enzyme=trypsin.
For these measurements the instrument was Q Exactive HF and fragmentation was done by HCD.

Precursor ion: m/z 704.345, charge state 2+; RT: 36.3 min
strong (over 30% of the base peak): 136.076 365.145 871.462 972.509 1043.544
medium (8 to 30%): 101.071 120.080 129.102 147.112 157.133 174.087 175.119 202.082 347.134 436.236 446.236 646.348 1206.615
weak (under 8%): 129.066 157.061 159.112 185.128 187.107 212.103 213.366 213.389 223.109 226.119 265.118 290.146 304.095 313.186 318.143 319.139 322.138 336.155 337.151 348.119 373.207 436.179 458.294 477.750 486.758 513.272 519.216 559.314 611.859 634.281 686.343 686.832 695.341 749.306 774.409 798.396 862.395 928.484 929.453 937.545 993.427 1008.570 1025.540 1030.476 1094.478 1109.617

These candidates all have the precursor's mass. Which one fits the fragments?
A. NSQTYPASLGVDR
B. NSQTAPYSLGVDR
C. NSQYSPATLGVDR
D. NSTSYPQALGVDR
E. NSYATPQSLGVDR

Which one? E, NSYATPQSLGVDR.

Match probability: 99%
Fragment matches:
101.071 Q immonium
136.076 Y immonium
174.087 a2
175.119 y1
202.082 b2
226.119 int. PQ
290.146 y2
318.143 int. YAT-H2O
322.138 int. SYA
336.155 int. YAT
337.151 a3
347.134 b3-H2O
348.119 b3-NH3
365.145 b3
436.179 b4
436.236 y8^2
446.236 y4
477.750 y9-H2O^2
486.758 y9^2
513.272 y10-H2O^2
519.216 b5-H2O
559.314 y5
634.281 b6
646.348 y6
695.341 parent-H2O^2
774.409 y7
871.462 y8
972.509 y9
1025.540 y10-H2O
1043.544 y10
1206.615 y11